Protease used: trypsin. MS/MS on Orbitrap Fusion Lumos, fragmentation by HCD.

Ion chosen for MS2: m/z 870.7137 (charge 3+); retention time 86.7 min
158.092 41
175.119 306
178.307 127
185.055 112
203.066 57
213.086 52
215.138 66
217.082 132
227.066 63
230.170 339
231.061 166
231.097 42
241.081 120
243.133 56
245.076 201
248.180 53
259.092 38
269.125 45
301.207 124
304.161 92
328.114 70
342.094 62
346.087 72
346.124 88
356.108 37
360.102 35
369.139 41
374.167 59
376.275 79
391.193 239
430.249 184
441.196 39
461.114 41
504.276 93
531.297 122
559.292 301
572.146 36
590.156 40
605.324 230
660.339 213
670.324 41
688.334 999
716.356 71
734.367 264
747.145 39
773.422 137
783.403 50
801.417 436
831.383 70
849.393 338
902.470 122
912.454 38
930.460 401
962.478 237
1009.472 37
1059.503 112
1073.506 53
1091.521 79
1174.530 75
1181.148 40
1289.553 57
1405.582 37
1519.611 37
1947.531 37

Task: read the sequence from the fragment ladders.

With m/z 870.7137 and charge 3+, the precursor has a neutral mass of 2609.119 Da.

We read the y series from the C-terminus, starting from water plus a proton (19.018):
y1 175.119: +156.101 = R
y2 304.161: +129.042 = E
y3 391.193: +87.032 = S
y4 504.276: +113.083 = L/I
y5 605.324: +101.048 = T
y6 734.367: +129.043 = E
y7 849.393: +115.026 = D
y8 962.478: +113.085 = L/I
y9 1091.521: +129.043 = E
Mass difference, last y ion to MH+: 1518.61 = a gap (residues unknown)

b ladder as read from the N-terminus, with a proton (1.007) as the base:
b1 301.207: +300.200 = A with the terminal +229.16
b2 430.249: +129.042 = E
b3 559.292: +129.043 = E
b4 688.334: +129.042 = E
b5 801.417: +113.083 = L/I
b6 930.460: +129.043 = E
b7 1059.503: +129.043 = E
b8 1174.530: +115.027 = D
b9 1289.553: +115.023 = D
b11 1519.611: +230.058 = possibly D + D

Sequence with mass gaps: (tmt)-AEEELEEDD<gap 230.058>ELDETLSER. L stands for leucine or isoleucine, which have the same mass.

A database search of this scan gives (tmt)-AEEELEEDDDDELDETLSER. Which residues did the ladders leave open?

230.058: DD, 230.054 by calculation
Total: 2609.119 Da calculated, 2609.119 Da from the precursor.

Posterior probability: 0.99
Ions assigned: y1-NH3 at 158.092, y1 at 175.119, DD-CO internal at 203.066, ET-H2O internal at 213.086, TL internal at 215.138, SE internal at 217.082, ED-H2O internal at 227.066, cleaved tag at 230.170, DD internal at 231.061, ET internal at 231.097, EE-H2O internal at 241.081, EL internal at 243.133, ED internal at 245.076, EE internal at 259.092, b1 at 301.207, y2 at 304.161, DET-H2O internal at 328.114, EDD-H2O internal at 342.094, DDD internal at 346.087, DET internal at 346.124, EDD internal at 360.102, y3-NH3 at 374.167, y3 at 391.193, b2 at 430.249, DDDD internal at 461.114, y4 at 504.276, a3 at 531.297, b3 at 559.292, y5 at 605.324, a4 at 660.339, b4-H2O at 670.324, b4 at 688.334, y6-H2O at 716.356, y6 at 734.367, a5 at 773.422, b5-H2O at 783.403, b5 at 801.417, y7-H2O at 831.383, y7 at 849.393, a6 at 902.470, b6-H2O at 912.454, b6 at 930.460, y8 at 962.478, b7 at 1059.503, y9-H2O at 1073.506, y9 at 1091.521, b8 at 1174.530, b9 at 1289.553, b11 at 1519.611